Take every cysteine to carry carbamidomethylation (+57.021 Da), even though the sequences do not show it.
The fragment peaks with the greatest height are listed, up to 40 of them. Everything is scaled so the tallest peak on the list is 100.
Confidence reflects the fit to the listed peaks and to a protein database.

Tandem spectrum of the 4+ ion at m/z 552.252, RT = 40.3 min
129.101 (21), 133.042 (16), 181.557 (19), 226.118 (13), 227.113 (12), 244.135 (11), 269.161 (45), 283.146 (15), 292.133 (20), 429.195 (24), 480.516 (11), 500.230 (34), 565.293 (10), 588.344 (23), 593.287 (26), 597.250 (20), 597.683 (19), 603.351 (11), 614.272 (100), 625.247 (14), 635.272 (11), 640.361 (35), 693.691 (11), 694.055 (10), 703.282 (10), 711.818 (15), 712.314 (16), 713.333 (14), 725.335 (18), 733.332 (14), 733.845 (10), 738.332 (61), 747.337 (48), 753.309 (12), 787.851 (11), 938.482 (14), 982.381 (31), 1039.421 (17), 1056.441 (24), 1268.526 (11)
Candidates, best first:
1. SRYWCNDGKTPGAVNACHL	0.99
Mods: only the fixed ones
Theoretical neutral mass: 2204.9844 Da
Intensity explained: 63%
Backbone bonds with an ion: 11 of 18
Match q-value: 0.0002
Order taken from the database: S1-W4, N6-D7, K9-T10, P11-G12, H18-L19
Assignments:
129.101 21 n/a
133.042 16 imm(C(cam))
181.557 19 n/a
226.118 13 int PGA
227.113 12 b2-NH3
244.135 11 n/a
269.161 45 y2
283.146 15 n/a
292.133 20 n/a
429.195 24 y3
480.516 11 n/a
500.230 34 y4
565.293 10 a4
588.344 23 n/a
593.287 26 b4
597.250 20 y5-NH3
597.683 19 n/a
603.351 11 n/a
614.272 100 y5
625.247 14 n/a
635.272 11 n/a
640.361 35 n/a
693.691 11 n/a
694.055 10 n/a
703.282 10 n/a
711.818 15 b12 2+
712.314 16 b12 2+ isotope
713.333 14 y6
725.335 18 n/a
733.332 14 n/a
733.845 10 n/a
738.332 61 b13-H2O 2+
747.337 48 b13 2+
753.309 12 b5
787.851 11 b14-H2O 2+
938.482 14 n/a
982.381 31 b7
1039.421 17 b8
1056.441 24 n/a
1268.526 11 b10

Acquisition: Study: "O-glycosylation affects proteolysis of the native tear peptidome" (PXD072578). The material is from Homo sapiens. Experimental condition: material: tear fluid; extract: endogenous peptides (10 kDa filtrate). No protease was added before measurement. The spectra come from Orbitrap Eclipse, and fragmentation was by HCD.